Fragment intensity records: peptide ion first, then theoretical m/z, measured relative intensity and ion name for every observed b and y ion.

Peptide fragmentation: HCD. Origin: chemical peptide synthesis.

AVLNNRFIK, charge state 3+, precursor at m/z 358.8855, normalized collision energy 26
147.113 16 y1
171.113 11 b2
260.197 3 y2
339.208 1 y5++
396.230 18 y6++
452.772 100 y7++
502.306 17 y8++
563.366 1 y4
677.409 10 y5
791.452 20 y6
904.536 2 y7

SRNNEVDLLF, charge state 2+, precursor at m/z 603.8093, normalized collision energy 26
166.086 19 y1
279.170 20 y2
408.186 14 b7++
464.728 34 b8++
472.226 1 b4
507.281 4 y4
521.270 10 b9++
601.269 4 b5
700.337 8 b6
815.364 35 b7
928.448 100 b8
1041.532 31 b9

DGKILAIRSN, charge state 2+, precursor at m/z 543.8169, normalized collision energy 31
173.056 2 b2
220.093 2 y2
301.151 29 b3
356.224 1 b7++
376.194 7 y3
414.235 50 b4
434.274 3 b8++
457.793 9 y8++
477.790 5 b9++
486.303 14 y9++
489.278 16 y4
527.319 14 b5
560.315 46 y5
598.356 5 b6
673.399 100 y6
711.440 2 b7
786.483 58 y7

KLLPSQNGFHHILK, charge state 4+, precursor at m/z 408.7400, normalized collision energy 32
147.113 62 y1
242.186 17 b2
255.674 14 y4++
260.197 38 y2
324.203 16 y5++
355.270 100 b3
365.202 1 y9+++
373.281 14 y3
397.737 7 y6++
426.248 23 y7++
426.563 5 y11+++
452.323 19 b4
483.269 20 y8++
510.340 30 y4
539.355 11 b5
590.815 8 y10++
639.341 1 y11++
647.399 22 y5
667.414 5 b6
794.467 4 y6
851.489 6 y7
965.532 4 y8

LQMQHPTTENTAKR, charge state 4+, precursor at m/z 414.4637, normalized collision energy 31
175.119 24 y1
187.629 2 y3++
238.153 7 y4++
242.150 19 b2
295.174 10 y5++
303.214 13 y2
339.849 12 y9+++
359.696 3 y6++
374.251 26 y3
385.535 15 y10+++
410.220 12 y7++
460.743 14 y8++
471.902 12 y12+++
475.299 24 y4
494.245 2 b13+++
509.270 100 y9++
577.799 21 y10++
589.342 32 y5
638.308 2 b5
641.829 2 y11++
718.384 14 y6
819.432 21 y7
920.480 13 y8
1017.532 12 y9

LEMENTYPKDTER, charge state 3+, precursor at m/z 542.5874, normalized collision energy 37
175.119 13 y1
243.134 20 b2
304.162 1 y2
324.669 1 y5++
373.196 11 y6++
405.209 21 y3
454.727 5 y7++
503.217 2 b4
505.251 3 y8++
520.236 12 y4
553.763 3 b9++
562.273 8 y9++
626.794 8 y10++
648.331 7 y5
692.314 9 y11++
745.384 100 y6
756.835 3 y12++
908.447 23 y7
1009.495 12 y8
1106.519 4 b9
1123.538 11 y9
1252.580 4 y10

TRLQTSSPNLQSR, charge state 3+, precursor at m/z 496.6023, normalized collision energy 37
175.119 15 y1
250.153 5 b4++
258.156 12 b2
262.151 21 y2
300.677 2 b5++
357.698 32 y6++
371.240 12 b3
390.210 38 y3
499.299 34 b4
503.294 49 y4
617.337 73 y5
687.378 16 b6
714.389 100 y6
774.410 34 b7
801.421 21 y7
888.453 6 y8
985.506 10 b9
989.501 2 y9

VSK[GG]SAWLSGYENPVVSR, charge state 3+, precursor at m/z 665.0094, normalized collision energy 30
175.119 6 y1
187.108 5 b2
262.151 20 y2
279.174 24 y5++
336.195 3 y6++
361.219 17 y3
387.201 4 b6++
429.246 14 b3
443.743 3 b7++
460.288 10 y4
482.248 2 y8++
487.259 3 b8++
516.278 4 b4
557.341 100 y5
587.315 14 b5
597.301 3 b10++
661.822 2 b11++
671.383 68 y6
703.857 2 y12++
773.394 29 b6
800.426 52 y7
886.478 14 b7
963.489 19 y8
973.510 4 b8
1020.511 38 y9
1030.532 12 b9
1107.543 49 y10
1193.595 2 b10
1220.627 3 y11

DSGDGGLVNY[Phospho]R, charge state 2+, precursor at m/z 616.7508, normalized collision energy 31
175.119 10 y1
203.066 19 b2
260.088 6 b3
372.676 1 y5++
375.115 8 b4
418.149 12 y2
429.697 1 y7++
432.136 3 b5
487.211 3 y8++
489.158 6 b6
515.721 4 y9++
532.192 70 y3
602.242 6 b7
631.260 100 y4
701.310 1 b8
744.344 26 y5
801.365 34 y6
858.387 55 y7
973.414 17 y8
1030.435 21 y9